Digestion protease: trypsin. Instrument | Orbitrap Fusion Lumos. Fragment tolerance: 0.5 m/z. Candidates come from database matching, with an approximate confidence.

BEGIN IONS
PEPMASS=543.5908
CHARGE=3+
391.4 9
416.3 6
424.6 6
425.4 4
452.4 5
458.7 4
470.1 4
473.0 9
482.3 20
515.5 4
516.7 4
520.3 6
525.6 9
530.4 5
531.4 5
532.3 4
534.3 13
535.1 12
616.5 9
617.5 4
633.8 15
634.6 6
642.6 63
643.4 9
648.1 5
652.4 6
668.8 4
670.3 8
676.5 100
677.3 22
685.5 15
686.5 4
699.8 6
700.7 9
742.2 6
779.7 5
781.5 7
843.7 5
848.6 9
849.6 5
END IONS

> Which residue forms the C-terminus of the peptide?
Lysine, i.e. K.

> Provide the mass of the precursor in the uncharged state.
Mass (neutral) 1627.751 Da, computed as (m/z − 1.00728) × 3.

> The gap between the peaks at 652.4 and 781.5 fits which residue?
Subtraction gives 129.1, which matches the residue mass of glutamate (E) (129.0).

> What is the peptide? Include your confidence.
#1 APRPDDEYDYLFK | confident

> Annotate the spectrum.
  685.5 y5
  848.6 y6
  779.7 y12 2+
  652.4 b6
  781.5 b7
  391.4 b7 2+
  473.0 b8 2+
  530.4 b9 2+
  742.2 b12 2+
  686.5 y5 iso1
  849.6 y6 iso1

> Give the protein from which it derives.
Rab family GTPase (Rab11;A2-1, D8RCP6), residues 2 to 14.

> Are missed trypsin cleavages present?
No missed cleavages.